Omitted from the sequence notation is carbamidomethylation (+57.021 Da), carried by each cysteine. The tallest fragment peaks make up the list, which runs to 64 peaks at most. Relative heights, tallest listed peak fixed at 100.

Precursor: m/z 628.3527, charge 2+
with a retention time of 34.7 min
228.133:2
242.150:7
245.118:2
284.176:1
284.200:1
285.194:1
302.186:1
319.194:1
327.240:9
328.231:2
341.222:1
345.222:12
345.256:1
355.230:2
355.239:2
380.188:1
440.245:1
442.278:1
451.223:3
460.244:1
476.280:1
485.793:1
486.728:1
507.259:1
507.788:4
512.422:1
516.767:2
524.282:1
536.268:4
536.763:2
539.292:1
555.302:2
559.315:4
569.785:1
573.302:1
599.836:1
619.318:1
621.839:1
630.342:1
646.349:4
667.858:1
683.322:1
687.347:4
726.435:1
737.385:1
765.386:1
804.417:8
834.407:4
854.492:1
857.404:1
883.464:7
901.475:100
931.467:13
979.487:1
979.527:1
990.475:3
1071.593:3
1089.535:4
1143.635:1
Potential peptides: {"LAGLPGTSVN[Deamidated]GLR": "99%"}
Modifications: deamidation on N10
Precursor mass error: -1.9 ppm
Cleavages seen: 8 of 12
Precursor neutral mass: 1254.691 Da
Order taken from the database: L1-A2, G6-T7, G11-R13
Fragment annotation: y_9 at 901.475; y_3 at 345.222; a_4 at 327.240; y_8 at 804.417; b_3 at 242.150; y_9-H2O at 883.464; y_5 at 559.315; y_6 at 646.349; y_10(2+) at 507.788; y_11 at 1071.593; b_4 at 355.230; y_4 at 460.244

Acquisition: This one is from Brucella abortus. Cells lysed with DDM buffer and sonicated; avidin blocking; MpcA-StrepTag affinity purification on MagStrep XT beads; FASP tryptic digestion; LC-MS/MS on a timsTOF Pro. Recorded for this sample: material: cell lysate; extract: Strep-tag affinity pull-down of MpcA (MagStrep XT beads). The peptides result from digestion with trypsin. Acquisition was done on timsTOF Pro.